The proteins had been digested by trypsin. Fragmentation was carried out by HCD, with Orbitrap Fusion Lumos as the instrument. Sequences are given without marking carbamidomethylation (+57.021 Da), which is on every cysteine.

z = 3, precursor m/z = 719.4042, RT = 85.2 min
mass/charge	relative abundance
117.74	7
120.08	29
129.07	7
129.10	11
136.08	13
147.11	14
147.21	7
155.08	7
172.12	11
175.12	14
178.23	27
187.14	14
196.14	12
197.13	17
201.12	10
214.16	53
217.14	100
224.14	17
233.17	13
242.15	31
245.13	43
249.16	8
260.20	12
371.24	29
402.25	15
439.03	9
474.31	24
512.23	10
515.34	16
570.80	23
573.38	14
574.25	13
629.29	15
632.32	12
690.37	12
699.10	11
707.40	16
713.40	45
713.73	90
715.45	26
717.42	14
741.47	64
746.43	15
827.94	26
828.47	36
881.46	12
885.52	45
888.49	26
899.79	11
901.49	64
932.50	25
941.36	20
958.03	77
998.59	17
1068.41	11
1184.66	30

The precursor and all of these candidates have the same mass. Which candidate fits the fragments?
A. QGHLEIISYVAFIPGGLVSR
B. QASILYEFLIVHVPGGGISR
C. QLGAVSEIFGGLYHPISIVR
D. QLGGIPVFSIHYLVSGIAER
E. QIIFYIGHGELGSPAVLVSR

E, i.e. QIIFYIGHGELGSPAVLVSR. Matched b and y ions: 3 for A, 1 for B, 4 for C, 4 for D and 13 for E.

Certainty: confident
Matched peaks:
* 175.12 = y1
* 474.31 = y4
* 573.38 = y5
* 741.47 = y7
* 371.24 = y7++
* 885.52 = y9
* 998.59 = y10
* 1184.66 = y12
* 746.43 = y15++
* 827.94 = y16++
* 901.49 = y17++
* 958.03 = y18++
* 242.15 = b2
* 224.14 = b2-H2O
* 570.80 = b10-H2O++
* 214.16 = a2
* 713.40 = precursor-H2O+++
* 713.73 = precursor-NH3+++
* 120.08 = Imm-F
* 136.08 = Imm-Y